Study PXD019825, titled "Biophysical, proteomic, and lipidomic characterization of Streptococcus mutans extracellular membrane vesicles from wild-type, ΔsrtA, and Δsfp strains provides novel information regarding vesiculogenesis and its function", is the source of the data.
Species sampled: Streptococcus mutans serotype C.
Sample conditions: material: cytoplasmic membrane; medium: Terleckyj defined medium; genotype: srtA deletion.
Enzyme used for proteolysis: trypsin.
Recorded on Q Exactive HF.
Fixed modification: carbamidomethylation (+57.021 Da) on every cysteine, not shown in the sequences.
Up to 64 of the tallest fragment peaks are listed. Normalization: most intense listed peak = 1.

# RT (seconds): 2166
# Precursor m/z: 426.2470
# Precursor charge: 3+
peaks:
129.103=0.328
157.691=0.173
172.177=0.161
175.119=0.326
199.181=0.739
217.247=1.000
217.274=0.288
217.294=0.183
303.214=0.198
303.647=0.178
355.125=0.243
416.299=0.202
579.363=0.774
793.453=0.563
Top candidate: LIEQDVYIKR (firm, 99%)
Modifications: none; Chemical formula: C58H97N15O17; Precursor mass error: +0.4 ppm; Precursor neutral mass: 1275.719 Da; Order not fixed by the main ion series: L1-Q4, D5-V6
Fragment ions:
175.119  y1
199.181  a2
303.214  y2
416.299  y3
579.363  y4
793.453  y6